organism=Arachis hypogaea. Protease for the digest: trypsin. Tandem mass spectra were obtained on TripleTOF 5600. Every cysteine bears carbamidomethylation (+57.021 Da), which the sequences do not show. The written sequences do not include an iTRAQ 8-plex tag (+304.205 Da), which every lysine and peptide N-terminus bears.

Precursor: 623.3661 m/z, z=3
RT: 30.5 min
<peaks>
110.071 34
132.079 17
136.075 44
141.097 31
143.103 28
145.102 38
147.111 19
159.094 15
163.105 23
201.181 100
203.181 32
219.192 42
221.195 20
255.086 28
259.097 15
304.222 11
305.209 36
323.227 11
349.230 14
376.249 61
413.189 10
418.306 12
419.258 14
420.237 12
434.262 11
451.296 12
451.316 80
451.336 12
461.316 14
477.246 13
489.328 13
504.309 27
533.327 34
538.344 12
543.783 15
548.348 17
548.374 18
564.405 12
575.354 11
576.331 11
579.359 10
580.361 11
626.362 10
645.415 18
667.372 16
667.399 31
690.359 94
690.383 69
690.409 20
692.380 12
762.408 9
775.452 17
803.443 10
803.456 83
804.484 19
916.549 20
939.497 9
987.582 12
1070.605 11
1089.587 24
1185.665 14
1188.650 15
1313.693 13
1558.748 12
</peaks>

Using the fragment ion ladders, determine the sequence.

Charge 3+ and m/z 623.3661 put the neutral mass of the precursor at 1867.076 Da.

Reading from the C-terminal end, the y series starts at water plus a proton (19.018):
y1 451.316: +432.298 = K(+304.21)
y2 580.361: +129.045 = E
y3 667.399: +87.038 = S
End of the y ladder to MH+: 1200.68 = residues left unassigned

b ions, from the N-terminus, starting at a proton (1.007):
b1 376.249: +375.242 = A with the terminal +304.21
b2 504.309: +128.060 = Q
b3 575.354: +71.045 = A
b4 690.383: +115.029 = D
b5 803.456: +113.073 = L/I
b6 916.549: +113.093 = L/I
b7 987.582: +71.033 = A

Given the precursor mass, the b ion at 987.582 and the y ion at 667.399 break bonds that are 214.11 apart: perhaps D + V (order unknown)

Together the steps give AQADLLA{214.11}SEK, with each open stretch written as its mass. L is written for L/I.

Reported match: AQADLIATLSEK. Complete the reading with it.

214.11 Da is TL, whose residues add up to 214.132.
Peptide mass: 1867.088 Da (calculated).

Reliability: 0.99
Interpreted peaks: 376.249 -> b(1) | 451.316 -> y(1) | 504.309 -> b(2) | 533.327 -> y(7) 2+ | 575.354 -> b(3) | 580.361 -> y(2) | 667.399 -> y(3) | 690.383 -> b(4) | 803.456 -> b(5) | 916.549 -> b(6) | 987.582 -> b(7) | 1070.605 -> b(8)-H2O